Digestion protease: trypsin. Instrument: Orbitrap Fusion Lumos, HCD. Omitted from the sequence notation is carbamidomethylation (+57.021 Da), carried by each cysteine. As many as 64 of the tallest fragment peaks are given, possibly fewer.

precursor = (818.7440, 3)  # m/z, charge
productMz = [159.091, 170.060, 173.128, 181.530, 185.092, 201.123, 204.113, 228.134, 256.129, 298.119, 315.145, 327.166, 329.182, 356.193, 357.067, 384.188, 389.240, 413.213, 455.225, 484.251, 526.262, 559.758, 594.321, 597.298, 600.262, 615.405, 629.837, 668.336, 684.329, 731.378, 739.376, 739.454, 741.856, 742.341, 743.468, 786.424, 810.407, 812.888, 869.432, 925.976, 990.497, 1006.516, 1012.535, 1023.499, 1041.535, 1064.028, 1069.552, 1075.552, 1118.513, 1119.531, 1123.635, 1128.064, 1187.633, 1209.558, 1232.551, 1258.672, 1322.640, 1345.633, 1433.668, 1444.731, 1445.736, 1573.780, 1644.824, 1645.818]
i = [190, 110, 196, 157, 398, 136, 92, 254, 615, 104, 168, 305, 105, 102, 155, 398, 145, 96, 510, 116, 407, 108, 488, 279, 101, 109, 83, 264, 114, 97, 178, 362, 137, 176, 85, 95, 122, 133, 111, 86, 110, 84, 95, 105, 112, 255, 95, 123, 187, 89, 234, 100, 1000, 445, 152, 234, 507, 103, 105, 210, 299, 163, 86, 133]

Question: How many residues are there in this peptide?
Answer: It contains 27 residues.

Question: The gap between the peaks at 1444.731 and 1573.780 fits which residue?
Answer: The spacing comes out at 129.049. That corresponds to glutamate (E), residue mass 129.043.

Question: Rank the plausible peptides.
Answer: {"(+42.01)-AAAAGAAAAAAAEGEAPAEM(+15.99)GALLLEK": "high, 99%"}

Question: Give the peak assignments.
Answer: 389.240 is y(3), 615.405 is y(5), 743.468 is y(7), 1187.633 is y(11), 594.321 is y(11)(2+), 1258.672 is y(12), 629.837 is y(12)(2+), 1444.731 is y(14), 1573.780 is y(15), 1644.824 is y(16), 185.092 is b(2), 256.129 is b(3), 327.166 is b(4), 384.188 is b(5), 455.225 is b(6), 526.262 is b(7), 597.298 is b(8), 668.336 is b(9), 739.376 is b(10), 810.407 is b(11), 1123.635 is y(11)-CH4SO, 228.134 is a(3), 356.193 is a(5), 1445.736 is y(14)+i, 1645.818 is y(16)+i

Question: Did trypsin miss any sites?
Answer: None present.

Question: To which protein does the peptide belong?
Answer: Histone-lysine N-methyltransferase EHMT2 (EHMT2, Q96KQ7), residues 2 to 28.